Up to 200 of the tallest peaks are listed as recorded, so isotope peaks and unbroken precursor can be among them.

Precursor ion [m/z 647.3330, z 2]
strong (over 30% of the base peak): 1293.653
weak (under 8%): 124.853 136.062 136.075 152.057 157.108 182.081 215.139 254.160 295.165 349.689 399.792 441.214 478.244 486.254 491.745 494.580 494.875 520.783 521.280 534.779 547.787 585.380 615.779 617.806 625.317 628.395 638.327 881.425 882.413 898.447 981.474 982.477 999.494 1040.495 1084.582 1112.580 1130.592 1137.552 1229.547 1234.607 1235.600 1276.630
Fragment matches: 1293.653 precursor | 1112.580 b10 | 999.494 b9 | 898.447 b8 | 638.327 precursor-H2O 2+ | 1084.582 a10 | 981.474 b9-H2O | 982.477 b9-H2O iso1 | 1137.552 y10 | 1040.495 y9 | 881.425 b8-NH3 | 441.214 b8-NH3 2+ | 295.165 y2 | 254.160 b2 | 182.081 y1 | 349.689 b6 2+ | 547.787 b10-H2O 2+ | 136.075 imm. Y | 491.745 b9-NH3 2+
Suggested sequence: RPRSSNAETLY
Reliability: 0.90
Precursor error: +3.2 ppm | Share of listed intensity explained: 85% | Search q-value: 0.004 | Protein: Proteasome activator complex subunit 3 (PSME3, P61289) | Position in protein: 244-254 | Taxon: Homo sapiens | Measured neutral mass: 1292.651 Da | Residues the ladder does not order: R3-N6, A7-E8

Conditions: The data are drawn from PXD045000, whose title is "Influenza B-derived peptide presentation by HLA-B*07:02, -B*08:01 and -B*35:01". The sample was sourced from Homo sapiens. The study identifies influenza B virus peptides presented by HLA-B*07:02, -B*08:01 and -B*35:01, using C1R B-lymphoblastoid cells transfected with each allele, infected with influenza B or left uninfected, and profiling HLA class I immunopeptidomes. This deposit holds the uninfected C1R.B*07:02 and C1R.B*35:01 samples, each split into 9 peptide fraction pools. The sample: strain: C1R.B*35:01; material: B-lymphoblastoid cells; genotype: transfected with HLA-B*35:01; treatment: uninfected; extract: HLA class I peptides immunopurified with W6/32 antibody; fraction: pool 1. Digestion: none; peptides measured without protease treatment. MS instrument: Q Exactive.